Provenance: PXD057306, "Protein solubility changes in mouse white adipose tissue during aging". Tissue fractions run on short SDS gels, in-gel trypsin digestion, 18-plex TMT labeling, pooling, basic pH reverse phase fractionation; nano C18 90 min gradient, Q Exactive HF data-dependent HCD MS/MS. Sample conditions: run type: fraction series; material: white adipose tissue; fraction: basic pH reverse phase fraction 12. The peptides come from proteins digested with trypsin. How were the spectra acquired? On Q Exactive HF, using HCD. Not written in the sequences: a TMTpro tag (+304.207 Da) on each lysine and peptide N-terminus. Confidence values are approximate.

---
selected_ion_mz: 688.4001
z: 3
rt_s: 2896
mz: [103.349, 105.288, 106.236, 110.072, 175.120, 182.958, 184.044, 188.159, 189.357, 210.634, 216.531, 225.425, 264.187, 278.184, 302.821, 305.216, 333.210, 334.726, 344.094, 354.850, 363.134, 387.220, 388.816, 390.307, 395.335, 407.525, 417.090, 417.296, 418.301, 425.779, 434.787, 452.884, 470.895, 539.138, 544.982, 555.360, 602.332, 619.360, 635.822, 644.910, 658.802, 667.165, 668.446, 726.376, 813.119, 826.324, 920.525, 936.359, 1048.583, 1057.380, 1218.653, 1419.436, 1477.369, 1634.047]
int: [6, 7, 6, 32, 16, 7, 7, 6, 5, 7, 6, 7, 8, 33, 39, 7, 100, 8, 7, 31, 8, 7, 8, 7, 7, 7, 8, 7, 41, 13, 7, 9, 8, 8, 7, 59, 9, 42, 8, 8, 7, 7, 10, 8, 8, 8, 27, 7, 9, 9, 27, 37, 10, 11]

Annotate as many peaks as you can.
y1: 175.120
y5: 619.360
y8: 920.525
y9: 1048.583
b1: 418.301
b2: 555.360
b2++: 278.184
b3: 668.446
b3++: 334.726
b5++: 434.787
y5-NH3: 602.332
y11-CH4SO: 1218.653
b5-H2O++: 425.779
a1: 390.307
int SM[Oxidation]Q: 363.134
immonium H: 110.072
whole tag: 305.216

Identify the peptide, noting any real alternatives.
IHLISM[Oxidation]QSTIPYALR - 99%

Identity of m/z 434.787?
Ion: b5++. m/z: 434.787. Corresponds to the first 5 residues (IHLIS), charge 2+.

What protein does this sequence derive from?
Fibrinogen gamma chain (Fgg, Q8VCM7), residues 258 to 272.

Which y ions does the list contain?
y1, y5, y8 and y9.

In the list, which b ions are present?
b1, b2, b3 and b5.